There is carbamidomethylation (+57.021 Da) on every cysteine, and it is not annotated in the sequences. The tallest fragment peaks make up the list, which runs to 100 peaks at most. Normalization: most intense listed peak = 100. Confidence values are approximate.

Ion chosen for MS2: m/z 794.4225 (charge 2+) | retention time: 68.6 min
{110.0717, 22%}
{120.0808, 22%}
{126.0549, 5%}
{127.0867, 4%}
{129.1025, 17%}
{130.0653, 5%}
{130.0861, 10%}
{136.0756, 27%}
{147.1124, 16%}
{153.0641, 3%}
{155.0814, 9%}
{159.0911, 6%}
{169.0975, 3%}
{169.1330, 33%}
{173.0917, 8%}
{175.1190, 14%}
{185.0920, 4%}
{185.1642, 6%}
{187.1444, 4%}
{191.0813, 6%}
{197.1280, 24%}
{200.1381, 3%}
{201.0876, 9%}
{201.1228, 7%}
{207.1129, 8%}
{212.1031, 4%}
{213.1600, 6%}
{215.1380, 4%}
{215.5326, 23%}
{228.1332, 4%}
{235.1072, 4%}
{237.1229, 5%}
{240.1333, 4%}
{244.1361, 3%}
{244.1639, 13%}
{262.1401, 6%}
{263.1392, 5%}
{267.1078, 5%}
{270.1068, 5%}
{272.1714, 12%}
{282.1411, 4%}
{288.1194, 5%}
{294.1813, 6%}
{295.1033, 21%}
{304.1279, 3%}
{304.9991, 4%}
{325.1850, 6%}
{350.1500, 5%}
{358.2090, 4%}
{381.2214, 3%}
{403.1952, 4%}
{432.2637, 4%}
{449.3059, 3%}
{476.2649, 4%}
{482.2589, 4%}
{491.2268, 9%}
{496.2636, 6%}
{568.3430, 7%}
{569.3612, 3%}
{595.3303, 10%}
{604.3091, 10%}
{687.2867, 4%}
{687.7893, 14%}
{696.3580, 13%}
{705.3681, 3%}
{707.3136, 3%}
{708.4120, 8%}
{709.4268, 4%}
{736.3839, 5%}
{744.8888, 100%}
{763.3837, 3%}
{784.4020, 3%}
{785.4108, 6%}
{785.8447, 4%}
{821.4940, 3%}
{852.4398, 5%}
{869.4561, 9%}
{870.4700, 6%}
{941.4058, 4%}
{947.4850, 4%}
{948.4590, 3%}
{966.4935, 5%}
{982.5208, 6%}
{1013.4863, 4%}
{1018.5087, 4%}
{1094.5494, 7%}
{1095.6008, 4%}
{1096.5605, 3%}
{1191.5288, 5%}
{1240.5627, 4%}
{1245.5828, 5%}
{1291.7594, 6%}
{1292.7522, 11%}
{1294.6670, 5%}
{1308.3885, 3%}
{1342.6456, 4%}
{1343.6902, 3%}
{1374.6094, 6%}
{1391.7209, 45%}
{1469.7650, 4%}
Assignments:
| m/z | ion |
|---|---|
| 744.8888 | y_13²⁺ |
| 1391.7209 | y_12 |
| 169.1330 | a_2 |
| 197.1280 | b_2 |
| 120.0808 | immonium F |
| 129.1025 | y_1-H2O |
| 147.1124 | y_1 |
| 696.3580 | y_12²⁺ |
| 130.0861 | y_1-NH3 |
| 604.3091 | y_10²⁺ |
| 491.2268 | int(NQFT) |
| 1094.5494 | y_9 |
| 294.1813 | b_3 |
| 262.1401 | y_2 |
| 785.4108 | parent-H2O²⁺ |
| 736.3839 | y_13-NH3²⁺ |
| 1294.6670 | y_11 |
| 966.4935 | b_9-H2O |
| 852.4398 | y_7 |
| 476.2649 | y_4 |
| 705.3681 | y_6 |
Interpretation: VPPSINQFTQTLDK
Probability: 99%
Could also be: -
Elemental formula: C71H114N18O23; Calculated mass: 1586.8304 Da; Mass error: +0.0 ppm; Share of listed intensity explained: 42%; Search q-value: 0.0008; Observed mass: 1586.830 Da

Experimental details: Proteolytic enzyme: trypsin. Instrument and fragmentation method: Q Exactive HF-X, HCD.